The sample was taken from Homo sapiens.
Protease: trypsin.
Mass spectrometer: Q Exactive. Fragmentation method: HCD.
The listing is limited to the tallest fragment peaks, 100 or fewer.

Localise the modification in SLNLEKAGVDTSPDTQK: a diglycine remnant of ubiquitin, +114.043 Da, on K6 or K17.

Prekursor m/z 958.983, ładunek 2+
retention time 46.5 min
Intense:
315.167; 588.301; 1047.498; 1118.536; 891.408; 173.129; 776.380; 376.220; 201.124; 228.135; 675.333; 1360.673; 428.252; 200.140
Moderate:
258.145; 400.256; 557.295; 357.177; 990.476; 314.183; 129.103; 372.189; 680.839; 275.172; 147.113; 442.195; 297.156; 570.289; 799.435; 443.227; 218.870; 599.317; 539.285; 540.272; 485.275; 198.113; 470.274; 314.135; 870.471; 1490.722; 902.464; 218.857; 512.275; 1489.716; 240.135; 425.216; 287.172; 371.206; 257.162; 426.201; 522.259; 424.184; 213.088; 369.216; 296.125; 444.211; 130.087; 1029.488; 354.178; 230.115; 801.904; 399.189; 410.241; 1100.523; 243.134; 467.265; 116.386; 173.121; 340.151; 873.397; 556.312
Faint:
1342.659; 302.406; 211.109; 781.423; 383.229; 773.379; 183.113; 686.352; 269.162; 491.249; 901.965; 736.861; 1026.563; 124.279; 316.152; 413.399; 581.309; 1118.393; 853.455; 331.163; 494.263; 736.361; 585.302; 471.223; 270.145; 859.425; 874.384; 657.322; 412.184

Supporting ion data: y5 at 588.301, y10 at 1047.498 and y11 at 1118.536. Fit: K6, not K17. K6 carries the modification: SLNLEK(gg)AGVDTSPDTQK.

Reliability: almost certain, 99%
Peak identities: 147.113 -> y1; 275.172 -> y2; 376.220 -> y3; 491.249 -> y4; 588.301 -> y5; 675.333 -> y6; 776.380 -> y7; 891.408 -> y8; 990.476 -> y9; 1047.498 -> y10; 1118.536 -> y11; 1360.673 -> y12; 680.839 -> y12++; 1489.716 -> y13; 801.904 -> y14++; 201.124 -> b2; 315.167 -> b3; 428.252 -> b4; 557.295 -> b5; 799.435 -> b6; 870.471 -> b7; 1026.563 -> b9; 129.103 -> y1-H2O; 130.087 -> y1-NH3; 257.162 -> y2-H2O; 258.145 -> y2-NH3; 570.289 -> y5-H2O; 657.322 -> y6-H2O; 873.397 -> y8-H2O; 874.384 -> y8-NH3; 1029.488 -> y10-H2O; 1100.523 -> y11-H2O; 1342.659 -> y12-H2O; 736.361 -> y13-H2O++; 183.113 -> b2-H2O; 297.156 -> b3-H2O; 410.241 -> b4-H2O; 539.285 -> b5-H2O; 540.272 -> b5-NH3; 781.423 -> b6-H2O; 173.129 -> a2; 287.172 -> a3; 400.256 -> a4; 200.140 -> int. LN-CO; 213.088 -> int. PD; 228.135 -> int. LN; 230.115 -> int. TQ; 243.134 -> int. LE; 296.125 -> int. PDT-H2O; 314.135 -> int. PDT; 314.183 -> int. K(gg)A; 316.152 -> int. VDT; 354.178 -> int. EK(gg)-H2O; 357.177 -> int. NLE; 371.206 -> int. K(gg)AG; 372.189 -> int. EK(gg); 425.216 -> int. EK(gg)A-H2O; 442.195 -> int. PDTQ; 443.227 -> int. EK(gg)A; 467.265 -> int. LEK(gg)-H2O; 470.274 -> int. K(gg)AGV; 485.275 -> int. LEK(gg); 556.312 -> int. LEK(gg)A; 599.317 -> int. NLEK(gg); 736.861 -> y13-H2O++ iso1; 1490.722 -> y13 iso1